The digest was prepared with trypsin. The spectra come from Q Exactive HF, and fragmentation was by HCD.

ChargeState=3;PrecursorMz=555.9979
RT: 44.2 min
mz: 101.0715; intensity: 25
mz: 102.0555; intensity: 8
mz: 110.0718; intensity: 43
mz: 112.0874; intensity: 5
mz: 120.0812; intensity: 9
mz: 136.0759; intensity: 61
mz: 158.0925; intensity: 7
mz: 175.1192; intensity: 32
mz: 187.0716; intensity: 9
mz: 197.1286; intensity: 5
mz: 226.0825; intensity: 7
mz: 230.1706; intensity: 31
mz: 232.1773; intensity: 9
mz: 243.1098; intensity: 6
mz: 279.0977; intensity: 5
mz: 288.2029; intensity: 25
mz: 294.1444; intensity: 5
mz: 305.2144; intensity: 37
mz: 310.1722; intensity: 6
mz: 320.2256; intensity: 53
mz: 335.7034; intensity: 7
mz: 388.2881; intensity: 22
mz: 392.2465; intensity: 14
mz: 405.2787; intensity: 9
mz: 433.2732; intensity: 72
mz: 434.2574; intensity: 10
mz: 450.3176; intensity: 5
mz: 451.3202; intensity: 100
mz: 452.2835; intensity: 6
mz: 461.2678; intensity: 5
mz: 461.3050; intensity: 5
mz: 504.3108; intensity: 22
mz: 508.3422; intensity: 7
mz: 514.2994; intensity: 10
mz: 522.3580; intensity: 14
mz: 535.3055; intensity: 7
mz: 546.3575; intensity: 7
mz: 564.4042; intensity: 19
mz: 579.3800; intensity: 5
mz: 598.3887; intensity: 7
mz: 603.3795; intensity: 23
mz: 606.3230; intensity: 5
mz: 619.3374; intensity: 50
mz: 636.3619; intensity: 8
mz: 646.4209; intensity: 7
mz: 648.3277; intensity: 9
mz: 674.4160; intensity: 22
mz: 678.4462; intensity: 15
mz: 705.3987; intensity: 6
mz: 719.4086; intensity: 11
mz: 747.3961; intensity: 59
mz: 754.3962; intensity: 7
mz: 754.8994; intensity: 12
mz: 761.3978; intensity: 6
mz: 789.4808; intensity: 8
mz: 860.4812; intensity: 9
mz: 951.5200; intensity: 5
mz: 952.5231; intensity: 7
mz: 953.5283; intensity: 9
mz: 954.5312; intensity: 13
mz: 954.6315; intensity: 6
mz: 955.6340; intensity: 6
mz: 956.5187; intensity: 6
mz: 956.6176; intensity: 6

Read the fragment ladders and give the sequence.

With m/z 555.9979 and charge 3+, the precursor has a neutral mass of 1664.972 Da.

From a start of water plus a proton (19.018), the y ions read from the C-terminal end:
y1 451.3202: +432.3024 = K(+304.21)
y2 564.4042: +113.0840 = L/I
y3 678.4462: +114.0420 = N
MH+ exceeds the last y ion by 987.53, corresponding to a gap, left open

b-ion ladder, read starting at the N-terminus, from a single proton (1.007):
b1 433.2732: +432.2659 = Q with the terminal +304.21
b2 504.3108: +71.0376 = A
b3 619.3374: +115.0266 = D
b4 747.3961: +128.0587 = Q
b5 860.4812: +113.0851 = L/I

Between the cleavages of b 860.4812 and y 678.4462, by the precursor mass: 128.06 = Q

Matched peptide: [TMTpro]-QADQIQNIK[TMTpro]. Calculated mass: 1664.971 Da. The masses do not tell L from I, so that choice is not read from the ladders.

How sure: firm
Interpreted peaks: y1 at 451.3202, b1 at 433.2732, b4 at 747.3961, b3 at 619.3374, whole tag at 305.2144, imm Q at 101.0715, b2 at 504.3108, y2 at 564.4042, y3 at 678.4462, a1 at 405.2787, b5 at 860.4812, y4-NH3 at 789.4808